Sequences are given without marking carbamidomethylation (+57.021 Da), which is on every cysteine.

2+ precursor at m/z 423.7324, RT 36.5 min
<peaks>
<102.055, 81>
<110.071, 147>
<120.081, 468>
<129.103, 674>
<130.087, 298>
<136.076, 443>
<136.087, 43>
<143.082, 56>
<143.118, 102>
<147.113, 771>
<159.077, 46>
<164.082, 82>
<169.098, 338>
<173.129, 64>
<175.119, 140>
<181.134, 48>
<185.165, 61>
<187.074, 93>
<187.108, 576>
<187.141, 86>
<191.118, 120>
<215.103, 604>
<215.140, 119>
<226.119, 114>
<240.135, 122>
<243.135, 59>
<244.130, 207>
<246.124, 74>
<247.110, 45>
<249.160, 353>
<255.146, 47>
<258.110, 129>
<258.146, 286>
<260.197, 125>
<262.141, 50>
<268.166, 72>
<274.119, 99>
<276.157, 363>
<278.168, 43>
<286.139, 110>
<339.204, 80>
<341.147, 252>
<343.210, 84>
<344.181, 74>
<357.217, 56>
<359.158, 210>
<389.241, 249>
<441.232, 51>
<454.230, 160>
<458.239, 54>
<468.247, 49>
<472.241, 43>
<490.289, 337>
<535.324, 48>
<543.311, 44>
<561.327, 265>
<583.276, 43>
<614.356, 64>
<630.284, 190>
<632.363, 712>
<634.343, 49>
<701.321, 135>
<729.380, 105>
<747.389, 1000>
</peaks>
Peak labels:
mz,ion
147.11,y1
276.16,y2
389.24,y3
490.29,y4
561.33,y5
632.36,y6
747.39,y7
215.10,b2
286.14,b3
129.10,y1-H2O
130.09,y1-NH3
543.31,y5-H2O
614.36,y6-H2O
729.38,y7-H2O
187.11,a2
258.15,a3
143.08,int(AA)
215.14,int(TL)
226.12,int(AAT-H2O)
243.14,int(LE)
244.13,int(AAT)
258.11,int(DAA)
344.18,int(TLE)
357.22,int(AATL)
359.16,int(DAAT)
102.06,immonium E
Best candidate: VDAATLEK
Reliability: 0.99
Runners-up: none in contention
Modified residues: none
Elemental formula: C36H63N9O14
Share of listed intensity explained: 62%
Order taken from the database: none

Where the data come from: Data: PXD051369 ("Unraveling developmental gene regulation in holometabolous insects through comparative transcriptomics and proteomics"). The material is from Bombyx mori. Proteins were cut into peptides with trypsin. The fragmentation method was HCD, and the measurements were made on Orbitrap Exploris 480.